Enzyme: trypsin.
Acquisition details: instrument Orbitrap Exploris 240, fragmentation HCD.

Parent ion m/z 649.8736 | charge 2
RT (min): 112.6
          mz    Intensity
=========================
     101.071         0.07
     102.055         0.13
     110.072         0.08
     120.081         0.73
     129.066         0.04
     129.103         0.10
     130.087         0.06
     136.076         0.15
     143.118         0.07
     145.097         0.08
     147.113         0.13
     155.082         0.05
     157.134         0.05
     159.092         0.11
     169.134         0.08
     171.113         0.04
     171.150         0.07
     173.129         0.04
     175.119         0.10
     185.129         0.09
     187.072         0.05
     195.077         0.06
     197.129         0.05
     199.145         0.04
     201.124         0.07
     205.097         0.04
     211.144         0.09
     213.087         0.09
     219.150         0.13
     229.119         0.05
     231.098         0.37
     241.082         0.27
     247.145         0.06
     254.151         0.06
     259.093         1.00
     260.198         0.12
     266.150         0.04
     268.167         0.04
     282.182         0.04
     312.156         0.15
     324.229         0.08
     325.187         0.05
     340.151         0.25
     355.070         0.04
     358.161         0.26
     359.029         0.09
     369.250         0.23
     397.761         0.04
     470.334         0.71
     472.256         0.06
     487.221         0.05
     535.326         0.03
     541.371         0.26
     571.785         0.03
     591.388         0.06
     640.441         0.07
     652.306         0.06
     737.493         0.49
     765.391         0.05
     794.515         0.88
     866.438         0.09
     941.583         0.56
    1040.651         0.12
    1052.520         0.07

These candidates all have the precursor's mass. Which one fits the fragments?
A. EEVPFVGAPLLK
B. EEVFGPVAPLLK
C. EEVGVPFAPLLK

Answer: B

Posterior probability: 99%
Interpreted peaks: a1 at 102.055, imm F at 120.081, y1-H2O at 129.103, y1-NH3 at 130.087, internal-VA-CO at 143.118, y1 at 147.113, internal-GP at 155.082, internal-PV-CO at 169.134, internal-VA at 171.113, internal-PV at 197.129, internal-EV-CO at 201.124, internal-FG at 205.097, internal-PL at 211.144, internal-VF-CO at 219.150, internal-EV at 229.119, a2 at 231.098, b2-H2O at 241.082, internal-VF at 247.145, internal-GPV at 254.151, b2 at 259.093, y2 at 260.198, internal-PVA at 268.167, internal-APL at 282.182, internal-PLL at 324.229, internal-GPVA at 325.187, b3-H2O at 340.151, b3 at 358.161, y7 2+ at 369.250, y8 2+ at 397.761, y4 at 470.334, b4-H2O at 487.221, y5 at 541.371, internal-PVAPLL at 591.388, y6 at 640.441, y7 at 737.493, y8 at 794.515, y9 at 941.583, y10 at 1040.651